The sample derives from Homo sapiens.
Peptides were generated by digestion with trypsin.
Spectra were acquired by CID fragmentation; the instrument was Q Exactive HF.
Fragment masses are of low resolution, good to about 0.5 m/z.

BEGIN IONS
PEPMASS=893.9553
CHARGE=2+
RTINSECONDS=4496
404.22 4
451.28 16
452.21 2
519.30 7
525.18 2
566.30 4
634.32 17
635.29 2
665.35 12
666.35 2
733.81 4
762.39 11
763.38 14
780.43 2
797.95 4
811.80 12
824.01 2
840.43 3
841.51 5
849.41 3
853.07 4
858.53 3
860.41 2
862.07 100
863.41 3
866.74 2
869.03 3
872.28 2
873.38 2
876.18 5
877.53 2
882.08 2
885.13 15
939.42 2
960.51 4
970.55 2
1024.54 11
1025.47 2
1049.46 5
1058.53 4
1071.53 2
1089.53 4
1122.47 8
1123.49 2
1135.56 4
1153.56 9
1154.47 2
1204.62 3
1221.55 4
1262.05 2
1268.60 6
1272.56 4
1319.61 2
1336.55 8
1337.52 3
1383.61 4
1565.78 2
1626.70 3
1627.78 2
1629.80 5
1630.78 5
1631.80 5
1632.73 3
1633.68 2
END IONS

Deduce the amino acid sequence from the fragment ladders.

Precursor at m/z 893.9553 and 2+, hence neutral mass 1785.896 Da.

Reading the y ions from the C-terminus, with water plus a proton (19.018) as the start:
y1 451.28: +432.26 = K(+304.21)
y2 566.30: +115.02 = D
y3 665.35: +99.05 = V
y4 780.43: +115.08 = D
y6 1024.54: +244.11 = maybe D + E, or F + P, or L/I + M, or M(+15.99) + P; order not shown
y7 1153.56: +129.02 = E
y8 1268.60: +115.04 = D
y9 1383.61: +115.01 = D
From the final y ion to the whole peptide (MH+): 403.29 = V with the terminal +304.21

Starting from a proton (1.007), the b series reads from the N-terminus:
b1 404.22: +403.21 = V with the terminal +304.21
b2 519.30: +115.08 = D
b3 634.32: +115.02 = D
b4 763.38: +129.06 = E
b5 860.41: +97.03 = P
b7 1122.47: +262.06 = maybe D + F, or D + M(+15.99), or M + M, or V + Y; order not shown
b8 1221.55: +99.08 = V
b9 1336.55: +115.00 = D
Final b -> MH+ less water: 432.34 = K(+304.21)

Given the precursor mass, the b ion at 860.41 and the y ion at 780.43 break bonds that are 147.07 apart: possibly F, or M(+15.99)

Reading, N- to C-terminus: [+304.2071]-VDDEP[147.07]DVDK[+304.2071] (unresolved stretches are given as masses).

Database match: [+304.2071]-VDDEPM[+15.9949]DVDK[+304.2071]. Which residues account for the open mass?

M[+15.9949] accounts for the 147.07 gap (calc. 147.035).
The peptide's calculated mass is 1785.895 Da.

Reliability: 99%
Fragment annotation: b1 404.22; y1 451.28; y1 isotope 452.21; b2 519.30; y2 566.30; b3 634.32; b3 isotope 635.29; y3 665.35; y3 isotope 666.35; y4-H2O 762.39; b4 763.38; y4 780.43; b5 860.41; precursor-H2O++ 885.13; y6 1024.54; y6 isotope 1025.47; b7 1122.47; b7 isotope 1123.49; y7-H2O 1135.56; y7 1153.56; y7 isotope 1154.47; b8 1221.55; y8 1268.60; b9 1336.55; b9 isotope 1337.52; y9 1383.61